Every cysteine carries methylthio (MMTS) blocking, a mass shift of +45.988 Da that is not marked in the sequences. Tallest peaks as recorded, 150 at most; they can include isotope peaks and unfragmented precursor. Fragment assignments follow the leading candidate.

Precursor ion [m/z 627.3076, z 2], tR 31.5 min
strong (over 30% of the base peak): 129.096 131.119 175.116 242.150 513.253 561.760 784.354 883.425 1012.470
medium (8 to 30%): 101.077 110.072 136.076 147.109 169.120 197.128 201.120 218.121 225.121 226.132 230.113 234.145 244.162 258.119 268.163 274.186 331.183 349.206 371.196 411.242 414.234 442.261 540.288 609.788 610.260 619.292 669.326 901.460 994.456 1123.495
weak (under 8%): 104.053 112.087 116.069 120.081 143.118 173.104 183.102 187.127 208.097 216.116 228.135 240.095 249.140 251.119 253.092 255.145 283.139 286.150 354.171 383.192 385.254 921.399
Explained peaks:
175.116	y1
274.186	y2
411.242	y3
540.288	y4
669.326	y5
784.354	y6
883.425	y7
1012.470	y8
242.150	b2
371.196	b3
994.456	y8-H2O
1123.495	y9-NH3
561.760	y9-H2O²⁺
225.121	b2-NH3
354.171	b3-NH3
110.072	imm. H
112.087	imm. R-NH3
Best candidate: LQEVDEEHVR
Estimated probability: 0.99
Could also be: none in contention
Calculated mass: 1252.6048 Da | Precursor mass error: -3.3 ppm | Backbone bonds with an ion: 8 of 9 | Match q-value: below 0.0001 | Protein's organism: Gallus gallus | Order not fixed by the main ion series: L1-Q2

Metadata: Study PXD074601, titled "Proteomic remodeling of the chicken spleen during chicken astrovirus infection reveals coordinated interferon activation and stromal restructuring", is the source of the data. The specimen is from Gallus gallus. Digestion: trypsin. The instrument used was Q Exactive.